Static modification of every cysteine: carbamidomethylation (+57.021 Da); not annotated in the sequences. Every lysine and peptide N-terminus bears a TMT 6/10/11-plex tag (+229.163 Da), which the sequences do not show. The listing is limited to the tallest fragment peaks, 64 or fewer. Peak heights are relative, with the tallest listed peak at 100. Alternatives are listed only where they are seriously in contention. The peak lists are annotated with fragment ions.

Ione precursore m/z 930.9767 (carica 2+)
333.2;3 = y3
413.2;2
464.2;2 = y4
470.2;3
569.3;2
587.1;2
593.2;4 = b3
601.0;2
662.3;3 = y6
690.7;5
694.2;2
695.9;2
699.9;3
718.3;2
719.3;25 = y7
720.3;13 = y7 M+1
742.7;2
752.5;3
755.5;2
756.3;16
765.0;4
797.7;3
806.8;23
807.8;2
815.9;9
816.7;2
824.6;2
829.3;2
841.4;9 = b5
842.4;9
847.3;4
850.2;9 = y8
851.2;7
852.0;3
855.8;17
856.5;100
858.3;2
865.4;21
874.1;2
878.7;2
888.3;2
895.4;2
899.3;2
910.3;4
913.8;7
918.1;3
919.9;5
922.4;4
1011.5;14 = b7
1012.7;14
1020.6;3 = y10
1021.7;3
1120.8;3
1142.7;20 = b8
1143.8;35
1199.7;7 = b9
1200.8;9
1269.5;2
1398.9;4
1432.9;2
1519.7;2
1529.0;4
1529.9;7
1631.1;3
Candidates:
1. ISYTFGLMGPTMTVN: very strong
Chemical formula: C81[13C]4H134N17[15N]O24S2
Precursor mass error: +1.3 ppm
Intensity explained: 22%
Bonds covered: 7 of 14
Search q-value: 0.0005
Protein match: Narbonolide/10-deoxymethynolide synthase PikA1 (PAPYR_8948, A0ABQ8U9J5)
Position in protein: 1154-1168
Species: Paratrimastix pyriformis
Peptide ends: one end was not made by the enzyme
Order taken from the database: I1-Y3, T4-F5, G6-L7, P10-T11, T13-N15

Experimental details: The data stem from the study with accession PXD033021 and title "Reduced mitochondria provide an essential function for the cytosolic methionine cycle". This sample is of Paratrimastix pyriformis origin. Proteins were proteolysed with trypsin. Instrument used: Orbitrap Fusion. Fragmentation used: CID. Expect fragment mass errors of up to 0.5 m/z.